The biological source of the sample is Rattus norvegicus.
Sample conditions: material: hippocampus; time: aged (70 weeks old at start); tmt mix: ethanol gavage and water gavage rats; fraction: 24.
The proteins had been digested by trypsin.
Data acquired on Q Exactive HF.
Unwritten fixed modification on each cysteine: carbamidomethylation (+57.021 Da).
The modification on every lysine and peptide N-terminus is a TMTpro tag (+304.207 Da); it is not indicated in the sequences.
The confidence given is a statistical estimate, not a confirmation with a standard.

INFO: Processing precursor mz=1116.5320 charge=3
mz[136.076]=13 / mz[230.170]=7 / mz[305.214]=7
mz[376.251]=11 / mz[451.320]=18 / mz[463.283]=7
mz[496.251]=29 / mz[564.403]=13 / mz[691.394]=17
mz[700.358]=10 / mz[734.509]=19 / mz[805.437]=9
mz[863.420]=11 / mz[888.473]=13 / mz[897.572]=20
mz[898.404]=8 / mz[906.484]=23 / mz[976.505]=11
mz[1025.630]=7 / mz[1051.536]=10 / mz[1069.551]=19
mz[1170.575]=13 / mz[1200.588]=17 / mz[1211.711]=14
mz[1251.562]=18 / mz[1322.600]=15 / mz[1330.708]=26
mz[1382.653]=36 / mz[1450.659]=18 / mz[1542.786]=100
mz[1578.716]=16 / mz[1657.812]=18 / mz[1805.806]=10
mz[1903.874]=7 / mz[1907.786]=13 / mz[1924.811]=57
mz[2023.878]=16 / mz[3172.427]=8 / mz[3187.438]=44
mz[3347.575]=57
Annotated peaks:
496.251	y(4)
898.404	y(7) +WTD
1330.708	y(8) +K
1542.786	y(10) +PD
1657.812	y(11) +D
1903.874	y(13) +MD
376.251	b(1) +A
463.283	b(2) +S
691.394	b(4) +ID
805.437	b(5) +N
906.484	b(6) +T
1069.551	b(7) +Y
1200.588	b(8) +M
1805.806	b(13)
888.473	b(6)-H2O
1051.536	b(7)-H2O
1578.716	b(22)-NH3++
3347.575	precursor
136.076	Y immonium
305.214	tag ion
Proposed peptide: ASIDNTYMMLMDDPDKWTDYASR - 0.99
Mods: only the fixed ones | Chemical formula: C133[13C]14H225N31[15N]4O47S3 | Calculated monoisotopic mass: 3346.5805 Da | Precursor mass error: -1.9 ppm | Matched intensity: 53% | Cleavages seen: 13 of 22 | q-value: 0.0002 | Observed mass: 3346.574 Da